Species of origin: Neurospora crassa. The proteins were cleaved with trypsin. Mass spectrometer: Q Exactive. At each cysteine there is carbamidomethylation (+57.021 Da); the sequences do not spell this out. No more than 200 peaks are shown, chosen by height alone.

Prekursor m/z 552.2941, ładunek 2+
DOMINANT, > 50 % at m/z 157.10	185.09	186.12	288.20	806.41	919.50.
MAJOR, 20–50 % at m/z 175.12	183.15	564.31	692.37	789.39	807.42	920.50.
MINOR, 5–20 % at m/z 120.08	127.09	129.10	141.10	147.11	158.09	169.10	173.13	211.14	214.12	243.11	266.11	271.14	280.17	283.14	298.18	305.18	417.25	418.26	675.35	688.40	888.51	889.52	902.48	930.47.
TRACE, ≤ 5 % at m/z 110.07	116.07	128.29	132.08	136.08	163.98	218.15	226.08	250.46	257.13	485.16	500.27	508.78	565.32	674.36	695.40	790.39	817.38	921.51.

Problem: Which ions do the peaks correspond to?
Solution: 175.12 y1; 288.20 y2; 417.25 y3; 564.31 y4; 692.37 y5; 806.41 y6; 919.50 y7; 508.78 y8²⁺; 185.09 b2; 298.18 b3; 158.09 y1-NH3; 674.36 y5-H2O; 675.35 y5-NH3; 789.39 y6-NH3; 902.48 y7-NH3; 500.27 y8-NH3²⁺; 280.17 b3-H2O; 157.10 a2; 183.15 internal-PL-CO; 211.14 internal-PL; 243.11 internal-NQ; 120.08 imm F; 565.32 y4 isotope; 790.39 y6-NH3 isotope; 807.42 y6 isotope; 920.50 y7 isotope; 921.51 y7 2nd isotope

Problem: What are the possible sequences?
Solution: SPLNQFEIR
Conf.: confident

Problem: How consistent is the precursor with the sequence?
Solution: The calculated value is m/z 552.2958, and the resulting error is -3.1 ppm.

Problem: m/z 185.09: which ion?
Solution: That's b2 at m/z 185.09, in other words the first 2 residues (SP), charge 1+.

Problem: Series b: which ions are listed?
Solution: b2 and b3.